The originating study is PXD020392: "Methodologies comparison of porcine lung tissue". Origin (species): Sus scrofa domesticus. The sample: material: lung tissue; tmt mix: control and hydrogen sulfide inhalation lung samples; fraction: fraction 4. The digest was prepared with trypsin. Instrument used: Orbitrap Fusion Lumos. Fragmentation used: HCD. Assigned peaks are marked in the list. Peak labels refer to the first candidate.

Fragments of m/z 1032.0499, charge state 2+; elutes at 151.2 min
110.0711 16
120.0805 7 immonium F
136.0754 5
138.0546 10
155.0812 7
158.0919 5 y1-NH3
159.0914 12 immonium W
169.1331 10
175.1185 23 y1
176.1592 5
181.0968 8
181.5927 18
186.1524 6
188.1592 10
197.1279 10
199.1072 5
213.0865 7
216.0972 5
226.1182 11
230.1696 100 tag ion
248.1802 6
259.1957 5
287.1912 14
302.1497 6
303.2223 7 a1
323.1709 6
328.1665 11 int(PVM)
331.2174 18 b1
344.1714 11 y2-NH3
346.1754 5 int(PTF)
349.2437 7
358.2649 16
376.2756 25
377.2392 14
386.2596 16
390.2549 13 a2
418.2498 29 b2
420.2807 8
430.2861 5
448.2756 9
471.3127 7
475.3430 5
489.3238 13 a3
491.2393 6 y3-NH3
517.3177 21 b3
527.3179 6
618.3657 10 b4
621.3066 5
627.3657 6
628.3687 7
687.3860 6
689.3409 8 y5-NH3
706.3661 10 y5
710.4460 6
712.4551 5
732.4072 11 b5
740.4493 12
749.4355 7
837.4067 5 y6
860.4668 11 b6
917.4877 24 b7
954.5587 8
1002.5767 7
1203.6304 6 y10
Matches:
  [TMT6plex]-TSVTNQGLPVMPTFWR (very strong)
Chemical formula: C91[13C]4H148N23[15N]O25S | Error: -1.0 ppm | Specificity: one end was not made by the enzyme